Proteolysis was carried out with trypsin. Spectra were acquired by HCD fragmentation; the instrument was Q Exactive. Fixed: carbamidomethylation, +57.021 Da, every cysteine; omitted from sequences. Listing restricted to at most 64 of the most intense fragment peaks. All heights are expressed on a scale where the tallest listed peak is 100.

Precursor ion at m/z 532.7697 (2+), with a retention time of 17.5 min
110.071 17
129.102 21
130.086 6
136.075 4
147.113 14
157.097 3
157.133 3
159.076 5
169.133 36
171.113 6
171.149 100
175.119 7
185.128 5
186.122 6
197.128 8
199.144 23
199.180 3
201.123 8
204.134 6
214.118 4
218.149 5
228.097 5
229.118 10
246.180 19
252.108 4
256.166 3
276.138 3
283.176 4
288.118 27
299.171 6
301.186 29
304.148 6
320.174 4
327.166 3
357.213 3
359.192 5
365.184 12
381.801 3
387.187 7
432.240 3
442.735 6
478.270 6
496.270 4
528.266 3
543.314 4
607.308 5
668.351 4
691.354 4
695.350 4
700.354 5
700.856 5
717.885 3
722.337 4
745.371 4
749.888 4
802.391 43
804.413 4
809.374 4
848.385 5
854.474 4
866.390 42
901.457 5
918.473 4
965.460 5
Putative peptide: VVGSDELM[Oxidation]AK
Confidence: 0.99
PTMs: oxidation on M8
Calculated mass: 1063.5220 Da
Precursor error: +2.7 ppm
Share of listed intensity explained: 56%
Cleavages seen: 9 of 9
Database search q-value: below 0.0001
Precursor neutral mass: 1063.525 Da
Ions assigned: 129.102 (y(1)-H2O+), 130.086 (y(1)-NH3+), 147.113 (y(1)+), 171.149 (a(2)+), 199.144 (b(2)+), 201.123 (y(2)-NH3+), 218.149 (y(2)+), 256.166 (b(3)+), 301.186 (y(3)-CH4SO+), 365.184 (y(3)+), 478.270 (y(4)+), 543.314 (y(5)-CH4SO+), 607.308 (y(5)+), 700.354 (b(7)+), 722.337 (y(6)+), 745.371 (y(7)-CH4SO+), 802.391 (y(8)-CH4SO+), 809.374 (y(7)+), 848.385 (y(8)-H2O+), 866.390 (y(8)+), 901.457 (y(9)-CH4SO+), 965.460 (y(9)+)